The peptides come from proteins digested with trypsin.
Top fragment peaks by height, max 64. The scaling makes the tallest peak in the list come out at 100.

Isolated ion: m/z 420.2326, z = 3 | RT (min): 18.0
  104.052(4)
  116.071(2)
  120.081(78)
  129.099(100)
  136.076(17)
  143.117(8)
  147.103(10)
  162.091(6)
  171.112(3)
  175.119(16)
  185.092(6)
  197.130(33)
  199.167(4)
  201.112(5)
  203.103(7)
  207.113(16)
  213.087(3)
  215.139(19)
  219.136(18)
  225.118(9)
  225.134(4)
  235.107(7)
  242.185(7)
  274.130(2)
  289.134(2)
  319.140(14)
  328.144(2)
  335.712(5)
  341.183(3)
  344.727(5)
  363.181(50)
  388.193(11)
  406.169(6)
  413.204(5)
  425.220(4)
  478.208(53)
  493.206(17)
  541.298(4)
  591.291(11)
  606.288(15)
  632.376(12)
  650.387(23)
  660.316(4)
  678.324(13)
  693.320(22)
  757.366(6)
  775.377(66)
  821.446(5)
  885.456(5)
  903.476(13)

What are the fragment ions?
175.119 (y1+ +R); 363.181 (y3+ +GM); 478.208 (y4+ +D); 591.291 (y5+ +I); 678.324 (y6+ +S); 775.377 (y7+ +P); 388.193 (y7++); 903.476 (y8+ +K); 289.134 (y2-NH3+); 660.316 (y6-H2O+); 757.366 (y7-H2O+); 885.456 (y8-H2O+); 650.387 (b6-H2O+); 215.139 (a2+); 413.204 (internal PSID); 104.052 (imm M)

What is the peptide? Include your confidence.
EIIKPSIDGMR
Confidence in the match: 99%
Close rivals: none